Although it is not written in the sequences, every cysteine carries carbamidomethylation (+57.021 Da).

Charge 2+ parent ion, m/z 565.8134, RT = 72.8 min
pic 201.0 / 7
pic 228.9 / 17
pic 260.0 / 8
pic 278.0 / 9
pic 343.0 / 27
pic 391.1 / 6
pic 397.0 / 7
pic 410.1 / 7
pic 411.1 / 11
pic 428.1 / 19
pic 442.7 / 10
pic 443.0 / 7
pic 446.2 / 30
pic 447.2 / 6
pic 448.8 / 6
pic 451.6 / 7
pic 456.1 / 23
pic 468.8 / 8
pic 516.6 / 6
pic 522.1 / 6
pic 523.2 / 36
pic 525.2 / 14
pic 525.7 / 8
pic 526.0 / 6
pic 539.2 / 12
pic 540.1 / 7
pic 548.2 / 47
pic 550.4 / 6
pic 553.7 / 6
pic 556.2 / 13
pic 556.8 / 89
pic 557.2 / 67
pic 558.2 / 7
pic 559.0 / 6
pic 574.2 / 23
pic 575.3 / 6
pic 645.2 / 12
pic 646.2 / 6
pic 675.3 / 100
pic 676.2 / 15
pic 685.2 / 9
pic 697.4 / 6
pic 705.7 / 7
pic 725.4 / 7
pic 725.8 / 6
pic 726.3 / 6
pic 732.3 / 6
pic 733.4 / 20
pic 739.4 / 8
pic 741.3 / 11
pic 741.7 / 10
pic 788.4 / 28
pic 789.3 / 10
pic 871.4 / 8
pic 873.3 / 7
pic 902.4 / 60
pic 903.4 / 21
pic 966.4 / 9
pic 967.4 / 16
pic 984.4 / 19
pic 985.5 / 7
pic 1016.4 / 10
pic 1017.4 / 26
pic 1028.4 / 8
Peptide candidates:
  IDNLTQWLK: 99%
Chemical formula: C52H83N13O15; Monoisotopic mass: 1129.6132 Da; Backbone bonds with an ion: 8 of 8; Order not shown by the fragments: none
Identified fragments:
ion	m/z
y5	675.3
precursor-H2O^2	556.8
y7	902.4
y3	446.2
y6	788.4
b3	343.0
y8	1017.4
y4	574.2
b4	456.1
y7 13C	903.4
b8	984.4
b2	228.9
b8-NH3	967.4
y5 13C	676.2
b5-H2O	539.2
y6 13C	789.3
y7-H2O^2	442.7
b8-H2O	966.4
b6	685.2
b7	871.4
y2	260.0
y7^2	451.6
b8 13C	985.5
a2	201.0
y4 13C	575.3
y3 13C	447.2

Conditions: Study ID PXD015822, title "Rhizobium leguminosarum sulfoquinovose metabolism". Sample species: Rhizobium cf. leguminosarum. Experimental condition: material: whole cell lysate; treatment: sulfoquinovose. Proteolytic enzyme: trypsin. Data were collected with CID fragmentation on LTQ Orbitrap Elite. Expect fragment mass errors of up to 0.5 m/z.